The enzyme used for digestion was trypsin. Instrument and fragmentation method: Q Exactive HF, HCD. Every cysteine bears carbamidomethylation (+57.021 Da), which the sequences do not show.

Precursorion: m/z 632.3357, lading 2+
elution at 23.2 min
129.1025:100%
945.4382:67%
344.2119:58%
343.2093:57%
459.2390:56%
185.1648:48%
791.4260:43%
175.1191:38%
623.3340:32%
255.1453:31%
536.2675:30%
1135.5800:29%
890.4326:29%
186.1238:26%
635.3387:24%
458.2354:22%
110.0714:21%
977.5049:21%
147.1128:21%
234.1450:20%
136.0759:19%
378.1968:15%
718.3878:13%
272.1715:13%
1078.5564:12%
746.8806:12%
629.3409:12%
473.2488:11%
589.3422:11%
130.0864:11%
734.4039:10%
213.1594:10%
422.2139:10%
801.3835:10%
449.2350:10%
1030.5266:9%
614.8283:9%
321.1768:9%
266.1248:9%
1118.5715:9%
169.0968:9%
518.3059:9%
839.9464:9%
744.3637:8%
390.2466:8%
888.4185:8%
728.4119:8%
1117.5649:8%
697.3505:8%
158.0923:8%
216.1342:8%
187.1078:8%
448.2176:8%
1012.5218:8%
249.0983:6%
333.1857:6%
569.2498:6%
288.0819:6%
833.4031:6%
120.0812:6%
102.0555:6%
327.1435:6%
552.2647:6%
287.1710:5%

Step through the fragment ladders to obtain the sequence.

The 2+ precursor at m/z 632.3357 corresponds to a neutral mass of 1262.657 Da.

The y-ion series, read from the C-terminus, with a start of 19.018 (water plus a proton):
y1 147.1128: +128.0950 = K
y2 234.1450: +87.0322 = S
y3 321.1768: +87.0318 = S
y4 378.1968: +57.0200 = G
y5 449.2350: +71.0382 = A
y6 536.2675: +87.0325 = S
y7 635.3387: +99.0712 = V
y8 734.4039: +99.0652 = V
y9 791.4260: +57.0221 = G
y10 977.5049: +186.0789 = W
y11 1078.5564: +101.0515 = T
y12 1135.5800: +57.0236 = G
Remaining mass between the last y ion and MH+: 128.08 = K

b series (read from the N-terminus; start 1.007, a proton):
b2 186.1238: +185.1165 = a gap, perhaps G + K
b3 287.1710: +101.0472 = T
b4 473.2488: +186.0778 = W
b ion 629.3409: +156.0921 = a gap, perhaps R, or G + V
b ion 728.4119: +99.0710 = V
b ion 1030.5266: +302.1147 = an unassigned stretch
b ion 1117.5649: +87.0383 = S
Remaining mass between the last b ion and MH+ - H2O: 128.09 = K

It matches KGTWGVVSAGSSK, which is 1262.662 Da by calculation.

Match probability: 99%
Peak annotations:
- 129.1025: y1-H2O
- 130.0864: y1-NH3
- 147.1128: y1
- 169.0968: b2-NH3
- 186.1238: b2
- 216.1342: y2-H2O
- 234.1450: y2
- 287.1710: b3
- 321.1768: y3
- 378.1968: y4
- 449.2350: y5
- 473.2488: b4
- 536.2675: y6
- 623.3340: parent-H2O++
- 629.3409: b6
- 635.3387: y7
- 728.4119: b7
- 734.4039: y8
- 791.4260: y9
- 977.5049: y10
- 1012.5218: b11-H2O
- 1030.5266: b11
- 1078.5564: y11
- 1117.5649: b12
- 1118.5715: b12 iso1
- 1135.5800: y12